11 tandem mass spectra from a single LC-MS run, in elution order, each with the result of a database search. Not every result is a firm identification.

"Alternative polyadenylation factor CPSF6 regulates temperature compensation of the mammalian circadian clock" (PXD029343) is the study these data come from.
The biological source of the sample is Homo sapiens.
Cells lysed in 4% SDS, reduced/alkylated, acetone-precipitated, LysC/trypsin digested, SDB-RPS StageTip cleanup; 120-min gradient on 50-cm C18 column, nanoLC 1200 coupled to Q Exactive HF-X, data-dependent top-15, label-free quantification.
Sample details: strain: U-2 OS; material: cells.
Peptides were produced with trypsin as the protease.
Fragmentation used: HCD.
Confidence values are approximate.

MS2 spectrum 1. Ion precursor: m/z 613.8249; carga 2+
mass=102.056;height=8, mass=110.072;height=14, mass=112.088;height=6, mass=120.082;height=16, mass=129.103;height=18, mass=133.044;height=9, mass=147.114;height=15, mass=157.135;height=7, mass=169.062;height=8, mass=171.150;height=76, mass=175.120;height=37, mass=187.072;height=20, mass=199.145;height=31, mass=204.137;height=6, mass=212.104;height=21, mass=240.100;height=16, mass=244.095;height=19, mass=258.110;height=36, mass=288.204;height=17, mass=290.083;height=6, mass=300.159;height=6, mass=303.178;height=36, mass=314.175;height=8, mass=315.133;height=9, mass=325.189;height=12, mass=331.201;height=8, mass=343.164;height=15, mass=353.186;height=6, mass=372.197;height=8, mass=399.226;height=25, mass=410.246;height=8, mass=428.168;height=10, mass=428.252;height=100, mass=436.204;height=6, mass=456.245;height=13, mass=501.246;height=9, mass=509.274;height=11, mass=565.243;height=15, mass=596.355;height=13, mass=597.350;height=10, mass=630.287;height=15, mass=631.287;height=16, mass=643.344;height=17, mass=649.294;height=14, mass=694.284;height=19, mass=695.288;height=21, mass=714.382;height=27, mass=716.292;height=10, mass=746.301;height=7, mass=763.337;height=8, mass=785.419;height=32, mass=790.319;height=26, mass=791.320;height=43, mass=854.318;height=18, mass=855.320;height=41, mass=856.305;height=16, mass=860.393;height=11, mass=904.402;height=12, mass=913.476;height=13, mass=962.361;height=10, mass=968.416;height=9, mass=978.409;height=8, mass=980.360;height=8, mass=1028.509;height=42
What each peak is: y1 +K at 147.114; y3 +PS at 331.201; y4 +P at 428.252; y6 +SQ at 643.344; y7 +A at 714.382; y8 +A at 785.419; y10 +GA at 913.476; y11 +N[Deamidated] at 1028.509; b2 +VV at 199.145; b3 +N[Deamidated] at 314.175; y1-H2O at 129.103; y4-H2O at 410.246; b4-H2O at 353.186; a2 at 171.150; int. N[Deamidated]GA at 244.095; int. N[Deamidated]GAA at 315.133; int. VN[Deamidated]GA at 343.164
Proposed sequence: VVN[Deamidated]GAAASQPPSK (confidence 99%)

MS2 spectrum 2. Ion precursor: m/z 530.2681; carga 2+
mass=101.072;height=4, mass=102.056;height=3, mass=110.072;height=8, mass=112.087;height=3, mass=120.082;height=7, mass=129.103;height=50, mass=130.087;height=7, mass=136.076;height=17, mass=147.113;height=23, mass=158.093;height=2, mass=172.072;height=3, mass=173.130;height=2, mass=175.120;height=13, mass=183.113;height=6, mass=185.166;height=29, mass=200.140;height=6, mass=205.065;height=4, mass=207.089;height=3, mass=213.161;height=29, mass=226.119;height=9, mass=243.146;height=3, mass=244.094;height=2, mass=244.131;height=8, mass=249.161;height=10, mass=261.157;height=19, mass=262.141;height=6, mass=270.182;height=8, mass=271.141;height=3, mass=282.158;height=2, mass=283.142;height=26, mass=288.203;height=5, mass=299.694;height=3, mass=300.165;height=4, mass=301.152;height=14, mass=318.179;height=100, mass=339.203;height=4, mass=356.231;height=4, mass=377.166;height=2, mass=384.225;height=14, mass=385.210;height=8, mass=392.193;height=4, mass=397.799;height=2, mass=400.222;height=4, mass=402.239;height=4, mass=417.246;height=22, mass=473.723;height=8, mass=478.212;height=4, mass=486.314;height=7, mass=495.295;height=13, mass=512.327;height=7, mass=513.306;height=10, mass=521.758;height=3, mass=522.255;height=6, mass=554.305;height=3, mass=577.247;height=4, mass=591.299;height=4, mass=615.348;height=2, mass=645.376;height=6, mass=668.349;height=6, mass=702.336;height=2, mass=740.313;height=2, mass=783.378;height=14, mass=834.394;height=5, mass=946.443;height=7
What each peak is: y1 +R at 175.120; y2 +I at 288.203; y3 +E at 417.246; y4 +H at 554.305; y5 +N at 668.349; y6 +N[Deamidated] at 783.378; y6++ at 392.193; y7 +Y at 946.443; y7++ at 473.723; y1-NH3 at 158.093; y3-NH3 at 400.222; a2 at 249.161; precursor-NH3++ at 521.758; imm E at 102.056; imm H at 110.072; imm R-NH3 at 112.087; imm Y at 136.076
Proposed sequence: LYN[Deamidated]NHEIR (confidence 98%)

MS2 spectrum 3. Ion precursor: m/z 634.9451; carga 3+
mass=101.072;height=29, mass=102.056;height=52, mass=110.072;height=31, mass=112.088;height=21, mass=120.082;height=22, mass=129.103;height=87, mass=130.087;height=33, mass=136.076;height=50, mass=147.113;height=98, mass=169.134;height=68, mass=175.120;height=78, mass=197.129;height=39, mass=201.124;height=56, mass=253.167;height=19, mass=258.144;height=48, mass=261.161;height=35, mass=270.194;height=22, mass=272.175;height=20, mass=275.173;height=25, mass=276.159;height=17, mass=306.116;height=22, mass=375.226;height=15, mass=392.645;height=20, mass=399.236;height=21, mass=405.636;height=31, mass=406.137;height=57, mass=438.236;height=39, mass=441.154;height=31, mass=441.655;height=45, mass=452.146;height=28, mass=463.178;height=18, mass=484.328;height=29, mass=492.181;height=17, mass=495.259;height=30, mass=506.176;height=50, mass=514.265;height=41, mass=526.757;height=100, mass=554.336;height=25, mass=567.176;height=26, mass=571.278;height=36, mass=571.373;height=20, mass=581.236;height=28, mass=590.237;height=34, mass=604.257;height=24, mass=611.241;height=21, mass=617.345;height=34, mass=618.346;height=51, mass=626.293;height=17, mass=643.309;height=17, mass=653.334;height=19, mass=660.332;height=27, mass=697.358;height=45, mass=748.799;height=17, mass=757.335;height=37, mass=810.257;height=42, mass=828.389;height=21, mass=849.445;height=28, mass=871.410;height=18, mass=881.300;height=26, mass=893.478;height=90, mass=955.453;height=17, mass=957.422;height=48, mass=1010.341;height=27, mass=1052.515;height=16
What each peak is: y1 +K at 147.113; y2 +Q at 275.173; y3 +Y at 438.236; y6 +GTT at 697.358; y8 +PV at 893.478; b2 +LR at 270.194; b3 +E at 399.236; b4 +D at 514.265; b6 +E[Cation:Fe]N at 810.257; b6++ at 405.636; b7 +A at 881.300; b7++ at 441.154; b8 +E at 1010.341; y1-H2O at 129.103; y1-NH3 at 130.087; y2-NH3 at 258.144; b2-NH3 at 253.167; imm Q at 101.072; imm E at 102.056; imm R-NH3 at 112.088; imm Y at 136.076
Proposed sequence: LREDENAEPVGTTYQK plus an iron(III) ion in place of three protons (+52.911 Da), site not determined (confidence 90%)

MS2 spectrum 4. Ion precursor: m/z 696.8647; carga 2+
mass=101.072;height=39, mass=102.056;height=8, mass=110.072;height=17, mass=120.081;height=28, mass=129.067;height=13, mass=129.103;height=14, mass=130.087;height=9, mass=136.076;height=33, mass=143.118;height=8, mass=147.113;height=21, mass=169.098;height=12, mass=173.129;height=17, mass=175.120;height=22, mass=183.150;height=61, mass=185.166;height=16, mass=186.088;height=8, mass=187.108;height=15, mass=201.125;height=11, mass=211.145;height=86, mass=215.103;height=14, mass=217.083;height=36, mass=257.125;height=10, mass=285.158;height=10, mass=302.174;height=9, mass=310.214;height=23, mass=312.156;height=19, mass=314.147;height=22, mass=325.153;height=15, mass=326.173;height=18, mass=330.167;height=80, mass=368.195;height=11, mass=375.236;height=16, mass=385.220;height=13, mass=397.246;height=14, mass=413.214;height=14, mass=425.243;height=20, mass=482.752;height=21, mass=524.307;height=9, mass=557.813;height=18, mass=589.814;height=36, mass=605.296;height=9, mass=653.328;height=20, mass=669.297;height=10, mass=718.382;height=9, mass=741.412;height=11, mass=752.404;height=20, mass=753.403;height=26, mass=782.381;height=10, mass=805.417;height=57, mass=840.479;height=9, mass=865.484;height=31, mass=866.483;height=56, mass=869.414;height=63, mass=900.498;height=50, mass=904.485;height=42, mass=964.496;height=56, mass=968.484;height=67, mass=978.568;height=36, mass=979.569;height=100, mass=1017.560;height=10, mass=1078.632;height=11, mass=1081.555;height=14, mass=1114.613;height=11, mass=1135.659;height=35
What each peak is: y1 +K at 147.113; y5 at 669.297; y6 +L at 782.381; y7 +S at 869.414; y8 +V at 968.484; y10++ +PL at 589.814; b2 +VD at 215.103; b3 +P at 312.156; b4 +L at 425.243; b5 +V at 524.307; y1-H2O at 129.103; y1-NH3 at 130.087; a2 at 187.108; a4 at 397.246; imm E at 102.056
Proposed sequence: VDPLVSLMM[Dioxidation]VEK (confidence 60%) / VDPLVSLM[Dioxidation]MVEK (confidence 30%)
The site of the modification is ambiguous.

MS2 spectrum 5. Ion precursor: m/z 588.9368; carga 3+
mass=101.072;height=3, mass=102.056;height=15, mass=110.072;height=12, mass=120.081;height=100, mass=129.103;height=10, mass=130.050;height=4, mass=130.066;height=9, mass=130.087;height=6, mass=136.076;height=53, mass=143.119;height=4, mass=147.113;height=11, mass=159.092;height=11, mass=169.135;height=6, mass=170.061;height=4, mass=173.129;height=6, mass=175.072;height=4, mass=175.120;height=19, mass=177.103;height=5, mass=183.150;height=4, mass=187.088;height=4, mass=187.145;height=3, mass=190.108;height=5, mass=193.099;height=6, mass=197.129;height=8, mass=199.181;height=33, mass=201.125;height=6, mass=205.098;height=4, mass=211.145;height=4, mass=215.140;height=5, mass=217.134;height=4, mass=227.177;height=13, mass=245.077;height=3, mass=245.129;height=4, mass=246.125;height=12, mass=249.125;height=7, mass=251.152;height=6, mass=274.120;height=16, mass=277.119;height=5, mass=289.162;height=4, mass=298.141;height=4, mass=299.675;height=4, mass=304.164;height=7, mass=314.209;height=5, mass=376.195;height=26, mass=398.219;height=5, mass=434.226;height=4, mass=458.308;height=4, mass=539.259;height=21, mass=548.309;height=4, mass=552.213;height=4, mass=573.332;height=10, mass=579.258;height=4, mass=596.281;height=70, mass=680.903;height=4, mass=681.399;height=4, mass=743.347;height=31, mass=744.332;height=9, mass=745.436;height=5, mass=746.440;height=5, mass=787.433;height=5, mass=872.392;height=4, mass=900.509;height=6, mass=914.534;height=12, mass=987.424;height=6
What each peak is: y1 +R at 175.120; y2 +N at 289.162; y3 +S at 376.195; y4 +Y at 539.259; y5 +G at 596.281; y6 +F at 743.347; y7 +E at 872.392; y8 +N[Deamidated] at 987.424; b2 +LI at 227.177; b3 +S at 314.209; y5-NH3 at 579.258; a2 at 199.181; int. IS-CO at 173.129; int. FG-CO at 177.103; int. IS at 201.125; int. FG at 205.098; int. N[Deamidated]E at 245.077; int. SW-CO at 246.125; int. EF-CO at 249.125; int. SW at 274.120; int. EF at 277.119; int. SWYD at 552.213; imm E at 102.056; imm F at 120.081; imm Y at 136.076; imm W at 159.092
Proposed sequence: LISWYDN[Deamidated]EFGYSNR (confidence 98%)

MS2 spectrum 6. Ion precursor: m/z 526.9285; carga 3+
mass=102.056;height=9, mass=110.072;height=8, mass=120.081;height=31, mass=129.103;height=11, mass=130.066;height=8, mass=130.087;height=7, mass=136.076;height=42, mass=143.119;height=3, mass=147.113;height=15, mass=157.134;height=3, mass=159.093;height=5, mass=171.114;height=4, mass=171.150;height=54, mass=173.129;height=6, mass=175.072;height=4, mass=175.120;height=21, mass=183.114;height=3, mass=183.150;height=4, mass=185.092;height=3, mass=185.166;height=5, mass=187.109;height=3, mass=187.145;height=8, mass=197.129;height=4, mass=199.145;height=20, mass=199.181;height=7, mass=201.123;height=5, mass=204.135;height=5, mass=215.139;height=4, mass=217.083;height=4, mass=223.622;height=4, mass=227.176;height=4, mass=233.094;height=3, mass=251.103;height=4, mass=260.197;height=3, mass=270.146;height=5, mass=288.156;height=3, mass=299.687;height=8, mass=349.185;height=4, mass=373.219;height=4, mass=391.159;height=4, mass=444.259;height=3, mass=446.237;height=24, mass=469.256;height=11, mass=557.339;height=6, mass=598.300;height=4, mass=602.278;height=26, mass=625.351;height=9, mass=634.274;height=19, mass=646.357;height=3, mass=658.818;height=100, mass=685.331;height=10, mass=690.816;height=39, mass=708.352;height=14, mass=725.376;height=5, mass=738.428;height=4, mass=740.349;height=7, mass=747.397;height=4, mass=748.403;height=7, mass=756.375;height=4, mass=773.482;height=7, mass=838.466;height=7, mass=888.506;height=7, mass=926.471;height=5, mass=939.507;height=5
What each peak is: y1 +R at 175.120; y3 +FF at 469.256; y4 +E at 598.300; y5 +S at 685.331; y6 +A at 756.375; y8 +VA at 926.471; y11++ +GM[Oxidation]D[Cation:Na] at 634.274; y12++ +I at 690.816; y13++ +V at 740.349; b2 +VV at 199.145; y11-CH4SO++ at 602.278; y12-CH4SO++ at 658.818; y13-CH4SO++ at 708.352; a2 at 171.150; imm E at 102.056; imm F at 120.081
Proposed sequence: VVIGM[Oxidation]DVAASEFFR and a sodium ion in place of a proton (+21.982 Da), position not fixed by the fragments (confidence 90%)

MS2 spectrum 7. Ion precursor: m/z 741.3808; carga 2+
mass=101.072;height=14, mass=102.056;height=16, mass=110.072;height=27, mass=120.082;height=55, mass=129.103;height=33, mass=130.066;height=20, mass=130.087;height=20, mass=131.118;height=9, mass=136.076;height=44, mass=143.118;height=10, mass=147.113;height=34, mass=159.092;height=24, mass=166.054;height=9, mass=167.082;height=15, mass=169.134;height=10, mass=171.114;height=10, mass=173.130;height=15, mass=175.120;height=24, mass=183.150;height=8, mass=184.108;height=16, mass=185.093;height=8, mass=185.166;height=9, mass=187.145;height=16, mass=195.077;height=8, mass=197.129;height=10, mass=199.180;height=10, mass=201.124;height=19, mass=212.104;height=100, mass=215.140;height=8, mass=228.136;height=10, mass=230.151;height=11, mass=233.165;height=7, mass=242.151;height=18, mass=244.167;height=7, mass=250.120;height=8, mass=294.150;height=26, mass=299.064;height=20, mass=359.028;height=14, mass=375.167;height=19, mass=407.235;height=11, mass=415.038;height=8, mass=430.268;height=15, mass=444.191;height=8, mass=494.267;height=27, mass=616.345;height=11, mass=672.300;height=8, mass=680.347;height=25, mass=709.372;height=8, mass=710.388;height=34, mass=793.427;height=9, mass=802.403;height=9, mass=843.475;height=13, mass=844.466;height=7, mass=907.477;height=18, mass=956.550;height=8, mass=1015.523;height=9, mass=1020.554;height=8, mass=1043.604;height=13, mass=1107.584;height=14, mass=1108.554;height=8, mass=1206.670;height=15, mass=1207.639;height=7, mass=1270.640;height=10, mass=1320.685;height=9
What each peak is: y1 +K at 147.113; y2 +M[Oxidation] at 294.150; y3 +I at 407.235; y4 +S at 494.267; y5 +W at 680.347; y6 +L at 793.427; y7 +N at 907.477; y8 +L at 1020.554; y9 +S at 1107.584; y10 +Y at 1270.640; b2 +PN at 212.104; b3 +Y at 375.167; b7 at 802.403; y1-H2O at 129.103; y1-NH3 at 130.087; y2-CH4SO at 230.151; y4-CH4SO at 430.268; y5-CH4SO at 616.345; y7-CH4SO at 843.475; b2-NH3 at 195.077; b4-H2O at 444.191; b6-NH3 at 672.300; a2 at 184.108; int. SL-CO at 173.130; int. SL at 201.124; int. LN at 228.136; imm Y at 136.076; imm W at 159.092
Proposed sequence: PNYSLNLWSIM[Oxidation]K (confidence 99%)

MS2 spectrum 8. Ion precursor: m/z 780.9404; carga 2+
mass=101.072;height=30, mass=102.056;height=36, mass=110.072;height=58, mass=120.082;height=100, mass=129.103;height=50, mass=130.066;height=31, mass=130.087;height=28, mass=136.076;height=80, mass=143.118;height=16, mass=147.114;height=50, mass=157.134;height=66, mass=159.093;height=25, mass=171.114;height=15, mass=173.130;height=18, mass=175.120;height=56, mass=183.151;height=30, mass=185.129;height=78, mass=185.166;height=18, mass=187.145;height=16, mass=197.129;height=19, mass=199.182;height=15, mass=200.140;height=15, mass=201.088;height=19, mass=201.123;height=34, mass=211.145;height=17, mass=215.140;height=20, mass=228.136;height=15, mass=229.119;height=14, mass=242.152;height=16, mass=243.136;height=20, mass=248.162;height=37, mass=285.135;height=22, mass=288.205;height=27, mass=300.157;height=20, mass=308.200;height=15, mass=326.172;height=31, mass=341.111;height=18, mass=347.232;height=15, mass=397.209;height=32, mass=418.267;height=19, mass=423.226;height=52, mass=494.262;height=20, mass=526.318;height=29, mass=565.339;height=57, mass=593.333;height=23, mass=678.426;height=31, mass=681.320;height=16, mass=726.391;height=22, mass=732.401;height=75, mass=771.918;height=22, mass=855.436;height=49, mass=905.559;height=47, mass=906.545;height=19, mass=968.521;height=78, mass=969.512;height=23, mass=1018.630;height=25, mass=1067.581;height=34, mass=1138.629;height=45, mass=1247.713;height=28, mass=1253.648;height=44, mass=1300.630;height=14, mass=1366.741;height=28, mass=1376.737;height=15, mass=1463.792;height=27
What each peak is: y1 +K at 147.114; y2 +T at 248.162; y3 +V at 347.232; y4 +A at 418.267; y5 +F at 565.339; y6 +I at 678.426; y8 +NL at 905.559; y9 +I at 1018.630; y11 +N[Deamidated]N at 1247.713; y12 +E at 1376.737; b2 +LA at 185.129; y1-H2O at 129.103; y1-NH3 at 130.087; a2 at 157.134; precursor-H2O++ at 771.918; imm E at 102.056; imm F at 120.082
Proposed sequence: LAEN[Deamidated]NINLIFAVTK (confidence 70%) / LAENN[Deamidated]INLIFAVTK (confidence 25%)
The site of the modification is ambiguous.

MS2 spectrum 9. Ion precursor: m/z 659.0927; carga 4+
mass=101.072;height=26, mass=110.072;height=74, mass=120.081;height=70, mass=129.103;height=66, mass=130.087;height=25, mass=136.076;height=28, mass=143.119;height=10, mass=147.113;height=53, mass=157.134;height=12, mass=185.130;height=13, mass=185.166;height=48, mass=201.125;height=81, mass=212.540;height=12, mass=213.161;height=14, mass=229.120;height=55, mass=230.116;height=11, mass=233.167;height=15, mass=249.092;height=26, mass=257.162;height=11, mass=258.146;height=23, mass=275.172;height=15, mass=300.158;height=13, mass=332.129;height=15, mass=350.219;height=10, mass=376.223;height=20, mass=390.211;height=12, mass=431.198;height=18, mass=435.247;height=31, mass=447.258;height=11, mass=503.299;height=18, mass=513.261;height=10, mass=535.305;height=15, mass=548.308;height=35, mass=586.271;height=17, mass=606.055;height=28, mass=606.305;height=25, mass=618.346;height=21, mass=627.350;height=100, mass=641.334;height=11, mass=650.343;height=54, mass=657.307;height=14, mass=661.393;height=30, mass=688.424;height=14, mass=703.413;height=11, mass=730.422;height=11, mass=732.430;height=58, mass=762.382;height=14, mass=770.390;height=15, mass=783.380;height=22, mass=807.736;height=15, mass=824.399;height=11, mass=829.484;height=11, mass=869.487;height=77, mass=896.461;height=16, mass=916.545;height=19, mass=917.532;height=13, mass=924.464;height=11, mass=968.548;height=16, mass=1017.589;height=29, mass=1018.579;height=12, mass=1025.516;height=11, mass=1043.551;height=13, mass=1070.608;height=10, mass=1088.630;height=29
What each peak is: y1 +K at 147.113; y2 +Q at 275.172; y3 +T at 376.223; y4 +A at 447.258; y5 +T at 548.308; y6 +I at 661.393; y7 +A at 732.430; y8 +H at 869.487; y8++ at 435.247; y9 +V at 968.548; y10++ +T at 535.305; y22+++ at 807.736; y22++++ at 606.055; b2 +VI at 213.161; b3 +H at 350.219; b7 at 783.380; b8 +I at 896.461; y1-H2O at 129.103; y1-NH3 at 130.087; y2-H2O at 257.162; y2-NH3 at 258.146; y12-H2O++ at 650.343; b15-H2O++ at 824.399; a2 at 185.166; int. AI-CO at 157.134; int. AI at 185.130; int. TV at 201.125; int. TQ at 230.116; int. M[Oxidation]T at 249.092; imm Q at 101.072; imm H at 110.072; imm F at 120.081; y22++++ 13C at 606.305
Proposed sequence: VIHDNFGIVEGLM[Oxidation]TTVHAITATQK and a sodium ion in place of a proton (+21.982 Da), position not fixed by the fragments (confidence 90%)

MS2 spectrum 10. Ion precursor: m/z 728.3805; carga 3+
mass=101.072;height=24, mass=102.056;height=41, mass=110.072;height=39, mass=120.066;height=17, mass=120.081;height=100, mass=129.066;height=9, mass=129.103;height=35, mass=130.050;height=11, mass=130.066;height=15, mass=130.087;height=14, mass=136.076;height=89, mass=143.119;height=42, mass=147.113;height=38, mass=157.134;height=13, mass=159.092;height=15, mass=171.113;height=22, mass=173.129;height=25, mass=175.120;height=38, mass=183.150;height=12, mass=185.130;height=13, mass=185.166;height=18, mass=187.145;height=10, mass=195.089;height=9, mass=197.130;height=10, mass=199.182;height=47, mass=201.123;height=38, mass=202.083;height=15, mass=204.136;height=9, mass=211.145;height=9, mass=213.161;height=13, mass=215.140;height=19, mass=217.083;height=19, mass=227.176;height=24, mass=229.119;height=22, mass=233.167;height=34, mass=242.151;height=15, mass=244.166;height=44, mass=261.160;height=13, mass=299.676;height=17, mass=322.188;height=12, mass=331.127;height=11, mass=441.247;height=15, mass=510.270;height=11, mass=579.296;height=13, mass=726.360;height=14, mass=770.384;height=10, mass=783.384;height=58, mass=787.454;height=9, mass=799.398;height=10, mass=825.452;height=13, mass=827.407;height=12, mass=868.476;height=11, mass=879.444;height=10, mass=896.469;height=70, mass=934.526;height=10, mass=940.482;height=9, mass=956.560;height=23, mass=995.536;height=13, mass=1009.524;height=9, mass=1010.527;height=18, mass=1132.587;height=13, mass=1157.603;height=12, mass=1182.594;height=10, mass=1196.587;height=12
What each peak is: y1 +T at 120.066; y4 +HAI at 441.247; b2 +VI at 213.161; b5 +HDN at 579.296; b6 +F at 726.360; b7 +G at 783.384; b8 +I at 896.469; b9 +V at 995.536; b17++ at 940.482; y1-H2O at 102.056; y2-H2O at 215.140; y8-CH4SO at 825.452; b8-NH3 at 879.444; a2 at 185.166; a8 at 868.476; int. HAI at 322.188; imm H at 110.072; imm F at 120.081
Proposed sequence: VIHDNFGIVEGLM[Oxidation]TTVHAIT (confidence 90%)

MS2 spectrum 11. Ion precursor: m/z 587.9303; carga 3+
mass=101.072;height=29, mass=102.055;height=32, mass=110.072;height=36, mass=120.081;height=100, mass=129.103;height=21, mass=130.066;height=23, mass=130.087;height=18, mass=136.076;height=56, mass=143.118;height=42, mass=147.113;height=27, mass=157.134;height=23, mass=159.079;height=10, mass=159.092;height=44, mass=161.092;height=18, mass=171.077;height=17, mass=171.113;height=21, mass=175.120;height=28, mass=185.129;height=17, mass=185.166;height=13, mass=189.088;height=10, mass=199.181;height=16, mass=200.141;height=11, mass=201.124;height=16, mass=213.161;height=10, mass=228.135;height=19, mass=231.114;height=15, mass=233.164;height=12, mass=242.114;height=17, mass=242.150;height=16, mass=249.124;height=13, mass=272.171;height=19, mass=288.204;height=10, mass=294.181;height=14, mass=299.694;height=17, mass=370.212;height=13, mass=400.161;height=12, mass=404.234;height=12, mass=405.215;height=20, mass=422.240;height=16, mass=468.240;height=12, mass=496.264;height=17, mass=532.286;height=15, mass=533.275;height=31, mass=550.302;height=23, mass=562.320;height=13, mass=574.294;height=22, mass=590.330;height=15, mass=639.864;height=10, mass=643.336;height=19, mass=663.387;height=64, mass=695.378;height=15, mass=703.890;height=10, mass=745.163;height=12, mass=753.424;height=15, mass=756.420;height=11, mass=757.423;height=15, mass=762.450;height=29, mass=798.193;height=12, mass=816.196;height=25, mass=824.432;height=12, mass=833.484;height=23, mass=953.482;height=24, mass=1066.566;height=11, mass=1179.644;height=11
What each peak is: y1 +K at 147.113; y2 +F at 294.181; y3 +Q at 422.240; y4 +Q at 550.302; y5 +L at 663.387; y6 +V at 762.450; y7 +A at 833.484; b6 at 745.163; b7 +A at 816.196; y1-H2O at 129.103; y1-NH3 at 130.087; y3-NH3 at 405.215; y4-H2O at 532.286; y4-NH3 at 533.275; b7-H2O at 798.193; int. GAL at 242.150; int. LQQ at 370.212; imm Q at 101.072; imm E at 102.055; imm F at 120.081
Proposed sequence: EFNEDGALAVLQQFK + an iron(III) ion in place of three protons (+52.911 Da) (site open) (confidence 90%)